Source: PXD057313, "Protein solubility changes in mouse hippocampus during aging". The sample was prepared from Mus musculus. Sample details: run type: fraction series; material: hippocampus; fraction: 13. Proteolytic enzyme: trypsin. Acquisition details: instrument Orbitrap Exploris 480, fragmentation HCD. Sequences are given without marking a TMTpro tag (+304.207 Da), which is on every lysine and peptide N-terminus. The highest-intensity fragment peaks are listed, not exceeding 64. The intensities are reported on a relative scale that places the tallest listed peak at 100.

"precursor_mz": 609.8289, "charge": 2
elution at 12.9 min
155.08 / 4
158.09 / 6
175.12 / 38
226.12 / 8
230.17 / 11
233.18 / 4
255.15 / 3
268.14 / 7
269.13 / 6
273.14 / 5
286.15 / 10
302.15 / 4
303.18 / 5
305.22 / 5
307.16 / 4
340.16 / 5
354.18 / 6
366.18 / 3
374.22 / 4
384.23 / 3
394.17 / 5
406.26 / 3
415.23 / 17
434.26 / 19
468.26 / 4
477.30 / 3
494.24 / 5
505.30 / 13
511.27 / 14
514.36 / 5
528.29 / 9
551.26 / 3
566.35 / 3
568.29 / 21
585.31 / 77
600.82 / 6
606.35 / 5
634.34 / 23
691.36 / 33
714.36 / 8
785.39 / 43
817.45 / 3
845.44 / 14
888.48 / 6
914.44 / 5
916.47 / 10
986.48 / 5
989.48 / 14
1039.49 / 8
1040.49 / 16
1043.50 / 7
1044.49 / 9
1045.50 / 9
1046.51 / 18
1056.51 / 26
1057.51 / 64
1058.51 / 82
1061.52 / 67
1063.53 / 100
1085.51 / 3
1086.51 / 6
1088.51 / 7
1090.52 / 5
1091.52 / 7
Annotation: {"175.12": "y1 +R", "303.18": "y2 +Q", "374.22": "y3 +A", "528.29": "y5 +PG", "585.31": "y6 +G", "714.36": "y7 +E", "785.39": "y8 +A", "434.26": "b1 +E", "505.30": "b2 +A", "634.34": "b3 +E", "691.36": "b4 +G", "845.44": "b6 +PG", "916.47": "b7 +A", "158.09": "y1-NH3", "286.15": "y2-NH3", "511.27": "y5-NH3", "568.29": "y6-NH3", "406.26": "a1", "477.30": "a2", "606.35": "a3", "817.45": "a6", "888.48": "a7", "600.82": "prec-H2O^2", "226.12": "int. PGA", "354.18": "int. PGAQ", "305.22": "cleaved tag"}
Ranking: {"EAEGPGAQR": "confident, 99%"}
Modifications: only the fixed ones; Chemical formula: C44[13C]7H84N14[15N]2O18; Monoisotopic mass: 1217.6325 Da; Bond coverage: 7 of 8; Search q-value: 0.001; Protein match: KIF-binding protein (Kifbp, Q6ZPU9); Protein positions: 78-86; Neutral mass: 1217.643 Da; Residues the ladder does not order: P5-G6